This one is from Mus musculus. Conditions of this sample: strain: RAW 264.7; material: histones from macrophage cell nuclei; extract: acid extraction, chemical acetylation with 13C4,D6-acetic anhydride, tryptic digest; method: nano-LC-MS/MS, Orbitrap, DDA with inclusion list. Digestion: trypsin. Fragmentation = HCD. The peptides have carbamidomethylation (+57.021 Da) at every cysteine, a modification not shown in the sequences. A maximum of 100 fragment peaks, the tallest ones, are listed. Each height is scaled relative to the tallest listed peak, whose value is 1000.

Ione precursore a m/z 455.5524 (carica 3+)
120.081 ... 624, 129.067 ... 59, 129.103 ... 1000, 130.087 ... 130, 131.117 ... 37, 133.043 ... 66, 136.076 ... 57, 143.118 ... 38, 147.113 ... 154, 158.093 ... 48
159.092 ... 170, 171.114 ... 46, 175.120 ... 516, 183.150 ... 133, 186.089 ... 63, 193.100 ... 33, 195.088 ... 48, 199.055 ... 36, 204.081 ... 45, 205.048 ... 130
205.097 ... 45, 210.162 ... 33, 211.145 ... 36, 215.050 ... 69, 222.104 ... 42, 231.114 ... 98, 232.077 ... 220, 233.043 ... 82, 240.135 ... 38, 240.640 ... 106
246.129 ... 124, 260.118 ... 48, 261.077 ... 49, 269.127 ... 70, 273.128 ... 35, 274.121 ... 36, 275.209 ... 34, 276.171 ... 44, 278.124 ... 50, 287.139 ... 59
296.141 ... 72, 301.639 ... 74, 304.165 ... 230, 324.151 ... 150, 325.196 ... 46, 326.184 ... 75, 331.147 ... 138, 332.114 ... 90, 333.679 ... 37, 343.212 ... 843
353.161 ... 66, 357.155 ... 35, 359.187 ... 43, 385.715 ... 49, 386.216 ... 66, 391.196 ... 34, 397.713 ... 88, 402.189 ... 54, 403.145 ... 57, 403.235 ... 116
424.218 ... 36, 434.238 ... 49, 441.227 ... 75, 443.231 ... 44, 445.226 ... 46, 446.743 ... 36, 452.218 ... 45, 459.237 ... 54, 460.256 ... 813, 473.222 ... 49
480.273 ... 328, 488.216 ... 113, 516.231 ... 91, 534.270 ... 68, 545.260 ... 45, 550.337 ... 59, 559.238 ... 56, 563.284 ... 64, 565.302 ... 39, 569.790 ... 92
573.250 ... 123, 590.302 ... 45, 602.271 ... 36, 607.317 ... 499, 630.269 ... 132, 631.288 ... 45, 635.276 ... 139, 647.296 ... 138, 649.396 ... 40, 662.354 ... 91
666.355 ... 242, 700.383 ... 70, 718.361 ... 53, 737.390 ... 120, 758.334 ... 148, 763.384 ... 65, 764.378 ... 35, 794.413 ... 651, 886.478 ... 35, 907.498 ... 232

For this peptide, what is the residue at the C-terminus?
That is arginine (R).

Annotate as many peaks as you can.
175.120 (y1 +R), 304.165 (y2 +E), 403.235 (y3 +V), 460.256 (y4 +G), 607.317 (y5 +F), 647.296 (y12(2+)), 296.141 (b3 +ASH), 353.161 (b4 +G), 516.231 (b5 +Y), 573.250 (b6 +G), 630.269 (b7 +G), 758.334 (b8 +Q), 158.093 (y1-17), 287.139 (y2-17), 443.231 (y4-17), 590.302 (y5-17), 718.361 (y6-17), 359.187 (y6-18(2+)), 278.124 (b3-18), 602.271 (a7), 120.081 (imm. F), 136.076 (imm. Y)

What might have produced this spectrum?
- ASHGYGGQFGVER [99%]
Likely also present: KVACIGAWHPAR (3+, m/z 455.91): 343.212 (y3), 480.273 (y4), 666.355 (y5), 700.383 (b7), 737.390 (y6), 794.413 (y7), 907.498 (y8)